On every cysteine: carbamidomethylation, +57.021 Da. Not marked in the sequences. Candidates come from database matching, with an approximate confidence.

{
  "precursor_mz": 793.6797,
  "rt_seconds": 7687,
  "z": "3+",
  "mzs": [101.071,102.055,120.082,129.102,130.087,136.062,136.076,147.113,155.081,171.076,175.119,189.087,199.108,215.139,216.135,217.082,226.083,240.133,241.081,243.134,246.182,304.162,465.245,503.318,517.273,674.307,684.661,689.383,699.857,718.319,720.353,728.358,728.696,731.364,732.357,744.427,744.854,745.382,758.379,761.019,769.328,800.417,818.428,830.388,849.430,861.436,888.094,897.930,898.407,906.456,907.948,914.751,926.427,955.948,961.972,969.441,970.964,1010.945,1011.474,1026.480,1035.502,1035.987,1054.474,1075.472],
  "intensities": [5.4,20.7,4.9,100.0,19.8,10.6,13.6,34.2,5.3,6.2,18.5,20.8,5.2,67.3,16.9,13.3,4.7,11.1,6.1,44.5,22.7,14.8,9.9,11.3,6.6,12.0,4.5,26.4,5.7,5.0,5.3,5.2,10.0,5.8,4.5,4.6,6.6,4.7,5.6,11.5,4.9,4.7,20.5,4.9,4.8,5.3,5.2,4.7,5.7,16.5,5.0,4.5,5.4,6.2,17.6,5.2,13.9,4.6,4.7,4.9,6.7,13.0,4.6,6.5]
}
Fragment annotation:
- y1 +K, 147.113
- y2 +V, 246.182
- y4 +KE, 503.318
- y6 +GE, 689.383
- y7 +E, 818.428
- b2 +IE, 243.134
- y1-H2O, 129.102
- y1-NH3, 130.087
- y7-H2O, 800.417
- y13-H3PO4++, 758.379
- a2, 215.139
- precursor-H3PO4+++, 761.019
- immonium E, 102.055
Putative peptide: IEENS[Phospho]LKEEES[Phospho]IEGEKEVK (0.90)
Chemical formula: C93H157N23O45P2
Theoretical neutral mass: 2378.0179 Da
Mass error: -0.3 ppm
Share of listed intensity explained: 49%
Cleavages seen: 6 of 18
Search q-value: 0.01
Protein match: Chromodomain-helicase-DNA-binding protein 4 (CHD4, Q14839)
Organism: Homo sapiens
Measured neutral mass: 2378.017 Da
Residues the ladder does not order: I1-E2, E3-I12, G14-E15, K16-E17

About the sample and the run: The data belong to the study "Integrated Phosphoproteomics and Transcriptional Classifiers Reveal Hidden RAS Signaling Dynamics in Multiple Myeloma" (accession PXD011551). The sample was obtained from Homo sapiens. Protease for the digest: trypsin. MS instrument: Q Exactive Plus | fragmentation: HCD.